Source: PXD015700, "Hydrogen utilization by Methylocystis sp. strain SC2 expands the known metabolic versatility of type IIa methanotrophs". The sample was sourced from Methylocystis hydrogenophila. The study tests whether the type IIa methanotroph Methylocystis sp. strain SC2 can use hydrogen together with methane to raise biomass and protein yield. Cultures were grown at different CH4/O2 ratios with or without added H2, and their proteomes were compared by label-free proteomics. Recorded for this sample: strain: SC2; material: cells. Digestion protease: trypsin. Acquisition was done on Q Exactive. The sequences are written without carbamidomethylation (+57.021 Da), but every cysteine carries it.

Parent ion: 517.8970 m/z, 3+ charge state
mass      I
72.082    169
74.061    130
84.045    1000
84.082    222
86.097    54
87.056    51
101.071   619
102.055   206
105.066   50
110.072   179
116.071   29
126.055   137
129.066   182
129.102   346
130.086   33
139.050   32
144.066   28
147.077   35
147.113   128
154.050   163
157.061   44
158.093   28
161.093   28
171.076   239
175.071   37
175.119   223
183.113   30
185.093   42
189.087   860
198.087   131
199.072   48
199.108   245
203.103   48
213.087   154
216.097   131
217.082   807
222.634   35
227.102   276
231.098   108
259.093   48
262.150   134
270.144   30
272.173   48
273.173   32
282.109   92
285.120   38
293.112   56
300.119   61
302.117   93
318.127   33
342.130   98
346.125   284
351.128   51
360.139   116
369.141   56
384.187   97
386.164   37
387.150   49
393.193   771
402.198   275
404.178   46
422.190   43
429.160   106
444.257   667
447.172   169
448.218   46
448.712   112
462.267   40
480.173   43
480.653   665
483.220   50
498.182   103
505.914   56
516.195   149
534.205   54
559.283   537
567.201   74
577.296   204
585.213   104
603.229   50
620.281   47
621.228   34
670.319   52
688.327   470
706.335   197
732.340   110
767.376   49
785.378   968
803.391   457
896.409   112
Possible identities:
1. SEETSSQPEDTVSR - 99%
Elemental formula: C60H98N18O30
Mass error: -0.3 ppm
Matched intensity: 72%
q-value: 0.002
Stretches of unproven order: S1-E2, S6-Q7, T11-V12
Annotated peaks: 84.045 immonium E-H2O | 785.378 y7-H2O | 189.087 a2 | 217.082 b2 | 393.193 y7-H2O²⁺ | 444.257 y4-H2O | 101.071 immonium Q | 559.283 y5-H2O | 688.327 y6-H2O | 803.391 y7 | 346.125 b3 | 227.102 internal PE | 402.198 y7²⁺ | 199.108 internal PE-CO | 175.119 y1 | 102.055 immonium E | 577.296 y5 | 706.335 y6 | 72.082 immonium V | 447.172 b4 | 213.087 internal ET-H2O | 516.195 b5-H2O | 262.150 y2 | 198.087 internal SQ-H2O | 216.097 internal SQ | 74.061 immonium T | 360.139 internal EET | 231.098 internal ET | 429.160 b4-H2O | 342.130 internal PED | 534.205 b5 | 603.229 b6-H2O | 199.072 b2-H2O | 203.103 internal ET-CO | 259.093 internal EE | 404.178 internal TSSQ | 157.061 internal SS-H2O | 462.267 y4 | 175.071 internal SS | 147.077 internal SS-CO | 222.634 y4-H2O²⁺ | 318.127 a3 | 158.093 y1-NH3